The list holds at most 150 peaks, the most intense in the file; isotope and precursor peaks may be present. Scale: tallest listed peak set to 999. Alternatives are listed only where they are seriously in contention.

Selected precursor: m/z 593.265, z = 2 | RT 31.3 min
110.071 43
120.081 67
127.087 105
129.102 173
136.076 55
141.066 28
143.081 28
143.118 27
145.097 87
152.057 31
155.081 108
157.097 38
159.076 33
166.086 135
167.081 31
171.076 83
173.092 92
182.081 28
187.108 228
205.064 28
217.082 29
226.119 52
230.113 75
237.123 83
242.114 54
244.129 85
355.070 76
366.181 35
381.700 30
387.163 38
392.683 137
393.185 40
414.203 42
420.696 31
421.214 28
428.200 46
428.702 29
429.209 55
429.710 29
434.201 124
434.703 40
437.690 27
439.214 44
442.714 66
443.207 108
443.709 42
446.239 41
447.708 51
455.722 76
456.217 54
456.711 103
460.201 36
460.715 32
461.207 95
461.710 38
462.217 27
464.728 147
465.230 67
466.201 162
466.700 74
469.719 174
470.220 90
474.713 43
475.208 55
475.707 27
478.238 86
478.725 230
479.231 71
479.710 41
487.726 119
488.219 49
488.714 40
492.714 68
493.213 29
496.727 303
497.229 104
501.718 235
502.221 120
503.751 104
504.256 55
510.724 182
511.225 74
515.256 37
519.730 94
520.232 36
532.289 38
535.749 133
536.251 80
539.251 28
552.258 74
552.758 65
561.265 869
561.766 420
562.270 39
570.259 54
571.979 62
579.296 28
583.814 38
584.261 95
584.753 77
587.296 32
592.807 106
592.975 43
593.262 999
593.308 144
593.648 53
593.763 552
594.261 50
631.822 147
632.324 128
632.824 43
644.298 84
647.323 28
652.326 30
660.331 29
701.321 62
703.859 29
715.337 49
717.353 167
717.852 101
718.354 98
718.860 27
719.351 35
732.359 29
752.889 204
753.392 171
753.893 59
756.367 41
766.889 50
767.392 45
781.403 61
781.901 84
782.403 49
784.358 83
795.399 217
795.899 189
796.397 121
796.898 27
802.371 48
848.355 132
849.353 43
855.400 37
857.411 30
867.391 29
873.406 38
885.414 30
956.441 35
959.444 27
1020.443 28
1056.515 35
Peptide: DDRKEGM(ox)TAF
Confidence: firm, 99%
Elemental formula: C48H76N14O19S
Bonds covered: 9 of 9
Protein's organism: Homo sapiens
Residues whose order the peaks leave open: none
Fragment annotation:
m/z 120.081: immonium F
m/z 166.086: y1
m/z 237.123: y2
m/z 387.163: b3
m/z 446.239: y8-CH4SO++
m/z 466.201: b8-H2O++
m/z 466.700: b8-H2O++ 13C
m/z 469.719: y8-NH3++
m/z 470.220: y8-NH3++ 13C
m/z 475.208: b8++
m/z 475.707: b8++ 13C
m/z 478.238: y8++
m/z 501.718: b9-H2O++
m/z 502.221: b9-H2O++ 13C
m/z 503.751: y9-CH4SO++
m/z 504.256: y9-CH4SO++ 13C
m/z 510.724: b9++
m/z 511.225: b9++ 13C
m/z 515.256: b4
m/z 535.749: y9++
m/z 536.251: y9++ 13C
m/z 561.265: parent-CH4SO++
m/z 561.766: parent-CH4SO++ 13C
m/z 562.270: parent-CH4SO++ 13C2
m/z 584.261: parent-H2O++
m/z 584.753: parent-NH3++
m/z 593.262: parent++
m/z 593.763: parent++ 13C
m/z 594.261: parent++ 13C2
m/z 644.298: b5
m/z 701.321: b6
m/z 784.358: b7-CH4SO
m/z 848.355: b7
m/z 849.353: b7 13C
m/z 956.441: b9-CH4SO
m/z 1020.443: b9

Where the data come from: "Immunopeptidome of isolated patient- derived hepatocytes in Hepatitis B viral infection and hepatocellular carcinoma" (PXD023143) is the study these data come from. The specimen is from Homo sapiens. Experimental condition: extract: HLA-I bound peptides (immunoprecipitation). A protease was not used on the sample before the peptides were measured. Setup: Orbitrap Fusion Lumos, HCD.